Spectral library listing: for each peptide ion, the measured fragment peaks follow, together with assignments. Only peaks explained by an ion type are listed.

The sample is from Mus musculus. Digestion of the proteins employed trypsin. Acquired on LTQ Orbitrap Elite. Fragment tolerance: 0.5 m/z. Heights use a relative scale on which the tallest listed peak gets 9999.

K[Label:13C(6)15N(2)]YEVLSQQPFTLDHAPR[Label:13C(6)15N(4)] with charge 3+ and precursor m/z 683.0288
483.7|4138 <y8++>;605.3|2983 <y5>;665.2|9999 <b11++>;703.9|1991 <y12++>;760.8|2210 <y13++>
810.2|1970 <y14++>;874.5|3366 <y15++>;956.1|3686 <y16++>;966.7|5771 <y8>;967.6|2369 <y8 isotope>
Confidence: 99%

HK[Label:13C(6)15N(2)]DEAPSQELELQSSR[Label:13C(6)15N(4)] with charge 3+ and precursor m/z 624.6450
421.8|1073 <y7++>;442.4|2335 <b8-H2O++>;451.2|1938 <b8++>;487.3|5195 <y4>;506.9|4233 <b9-H2O++>
515.9|7499 <b9++>;563.6|3855 <b15+++ or b10-H2O++>;572.1|9999 <b10++>;600.4|9848 <y5>;637.0|4079 <b11++>
693.3|3657 <b12++>;729.4|7958 <y6>;730.4|2267 <y6 isotope>;757.6|7260 <b13++>;842.5|4445 <y7>
843.7|1728 <y7 isotope>;868.4|993 <y15++>;971.7|1979 <y8>
Confidence: 99%

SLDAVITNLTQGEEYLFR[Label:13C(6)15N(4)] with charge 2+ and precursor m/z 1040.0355
387.2|2076 <b4>;737.6|1787 <y5>;923.6|9999 <y7>;924.6|1617 <y7 isotope>;1010.8|2330 <b10-H2O>
1152.7|6537 <y9>;1153.6|1620 <y9 isotope>;1265.8|6508 <y10>;1480.9|2990 <y12>;1482.0|1488 <y12 isotope>
1634.9|1970 <b15>;1895.0|2888 <b17>
Confidence: 99%

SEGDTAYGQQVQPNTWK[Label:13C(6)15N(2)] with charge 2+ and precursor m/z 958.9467
561.3|1125 <b6>;635.5|1422 <y5-H2O>;653.4|9999 <y5>;654.4|1798 <y5 isotope>;763.4|967 <b8-H2O or y6-H2O>
764.5|1835 <y6-NH3>;781.5|3508 <y6 or b8>;880.6|2993 <y7>;909.6|1877 <b9>;949.6|3298 <parent-H2O++>
991.7|1064 <y8-NH3>;1008.6|1601 <y8>;1019.4|1030 <b10-H2O>;1037.6|1703 <b10>;1118.5|1411 <b11-H2O>
1119.6|1258 <b11-H2O isotope>;1136.6|2871 <b11 or y9>;1193.7|5063 <y10>;1194.7|1654 <y10 isotope>;1246.6|2152 <b12-H2O>
1264.6|3735 <b12>;1265.6|2627 <b12 isotope>;1356.8|2663 <y11>;1357.8|1988 <y11 isotope>;1427.9|2013 <y12>
Confidence: 99%